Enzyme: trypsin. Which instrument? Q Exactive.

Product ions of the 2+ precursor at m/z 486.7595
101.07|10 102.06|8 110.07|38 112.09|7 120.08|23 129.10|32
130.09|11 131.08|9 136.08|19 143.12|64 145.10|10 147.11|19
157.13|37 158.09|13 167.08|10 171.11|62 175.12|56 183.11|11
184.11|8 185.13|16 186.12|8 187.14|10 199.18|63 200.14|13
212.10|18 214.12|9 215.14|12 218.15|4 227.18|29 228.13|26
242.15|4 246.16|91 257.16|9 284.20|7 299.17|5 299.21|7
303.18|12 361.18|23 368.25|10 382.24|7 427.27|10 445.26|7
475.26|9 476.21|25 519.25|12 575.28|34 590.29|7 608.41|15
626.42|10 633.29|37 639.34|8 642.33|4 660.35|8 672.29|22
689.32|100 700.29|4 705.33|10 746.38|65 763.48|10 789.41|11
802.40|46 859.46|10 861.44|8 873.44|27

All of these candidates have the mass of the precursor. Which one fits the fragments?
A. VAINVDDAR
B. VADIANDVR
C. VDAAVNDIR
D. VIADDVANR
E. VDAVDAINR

VAINVDDAR, option A. A count of matched b and y ions gives 10 for A, 4 for B, 2 for C, 4 for D and 2 for E.

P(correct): 0.99
Peak annotations:
- 112.09: R-NH3 immonium
- 143.12: a2+
- 157.13: internal AI-CO
- 158.09: y1-NH3+
- 171.11: b2+
- 175.12: y1+
- 185.13: internal AI
- 186.12: internal NV-CO
- 200.14: internal IN-CO
- 214.12: internal NV
- 228.13: internal IN
- 246.16: y2+
- 284.20: b3+
- 299.17: internal AIN
- 361.18: y3+
- 476.21: y4+
- 575.28: y5+
- 672.29: y6-NH3+
- 689.32: y6+
- 802.40: y7+
- 873.44: y8+